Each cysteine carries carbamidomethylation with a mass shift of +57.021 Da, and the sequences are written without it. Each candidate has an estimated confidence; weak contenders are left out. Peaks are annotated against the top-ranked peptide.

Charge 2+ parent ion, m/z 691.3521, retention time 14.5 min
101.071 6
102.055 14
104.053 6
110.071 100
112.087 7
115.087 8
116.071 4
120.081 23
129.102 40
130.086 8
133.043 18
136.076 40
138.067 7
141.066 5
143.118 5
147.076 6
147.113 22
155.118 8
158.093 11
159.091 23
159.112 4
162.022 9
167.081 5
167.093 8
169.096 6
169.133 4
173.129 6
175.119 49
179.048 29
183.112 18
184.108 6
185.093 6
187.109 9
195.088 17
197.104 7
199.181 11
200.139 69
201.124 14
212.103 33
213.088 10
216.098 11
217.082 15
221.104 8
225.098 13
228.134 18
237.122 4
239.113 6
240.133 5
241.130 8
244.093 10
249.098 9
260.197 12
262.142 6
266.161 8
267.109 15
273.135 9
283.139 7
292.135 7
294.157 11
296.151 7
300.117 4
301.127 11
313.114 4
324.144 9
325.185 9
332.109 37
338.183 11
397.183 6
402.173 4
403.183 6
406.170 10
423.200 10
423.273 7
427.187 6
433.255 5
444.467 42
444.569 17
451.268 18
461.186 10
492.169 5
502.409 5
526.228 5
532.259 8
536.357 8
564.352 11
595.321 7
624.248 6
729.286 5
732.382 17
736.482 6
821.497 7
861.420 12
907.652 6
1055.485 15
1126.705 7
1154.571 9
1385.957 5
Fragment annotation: 175.119 -> y1 +R | 595.321 -> y5 | 732.382 -> y6 +H | 861.420 -> y7 +E | 1154.571 -> y10 +VGH | 228.134 -> b2 +NI | 158.093 -> y1-NH3 | 200.139 -> a2 | 294.157 -> internal VGH | 423.200 -> internal VGHE | 461.186 -> internal GHEH | 102.055 -> imm(E) | 110.071 -> imm(H) | 112.087 -> imm(R-NH3) | 136.076 -> imm(Y)
Potential peptides:
  NIVGHEHYSVAR	moderate
Measured neutral mass: 1380.690 Da

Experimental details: The study covers Rattus norvegicus and Clonorchis sinensis. Recorded for this sample: time: adult stage. The proteins had been digested by trypsin. The instrument used was LTQ Orbitrap Elite.